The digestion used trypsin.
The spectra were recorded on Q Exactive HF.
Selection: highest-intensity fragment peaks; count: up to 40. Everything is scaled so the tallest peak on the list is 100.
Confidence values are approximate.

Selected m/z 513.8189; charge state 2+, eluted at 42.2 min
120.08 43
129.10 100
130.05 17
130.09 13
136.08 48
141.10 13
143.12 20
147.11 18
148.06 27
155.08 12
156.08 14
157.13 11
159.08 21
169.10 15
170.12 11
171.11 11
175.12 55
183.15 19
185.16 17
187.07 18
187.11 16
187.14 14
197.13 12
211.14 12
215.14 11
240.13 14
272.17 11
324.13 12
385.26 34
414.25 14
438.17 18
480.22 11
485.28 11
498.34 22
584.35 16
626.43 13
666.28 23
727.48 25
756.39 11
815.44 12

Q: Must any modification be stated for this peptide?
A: No modifications to list.

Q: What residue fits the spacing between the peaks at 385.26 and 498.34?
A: The gap is 113.08, which matches leucine or isoleucine (L/I), residue mass 113.08.

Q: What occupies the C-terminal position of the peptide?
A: Residue: arginine (R).

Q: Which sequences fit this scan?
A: GELTKIPLR 99%

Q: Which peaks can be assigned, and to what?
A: 159.08 -> a2; 175.12 -> y1; 187.07 -> b2; 385.26 -> y3; 498.34 -> y4; 626.43 -> y5; 727.48 -> y6

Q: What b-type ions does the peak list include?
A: b2.

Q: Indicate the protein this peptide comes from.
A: Vacuolar protease A (pep2, O42630, Aspergillus fumigatus), residues 250 to 258; the same sequence is also encoded elsewhere (other genes: 3).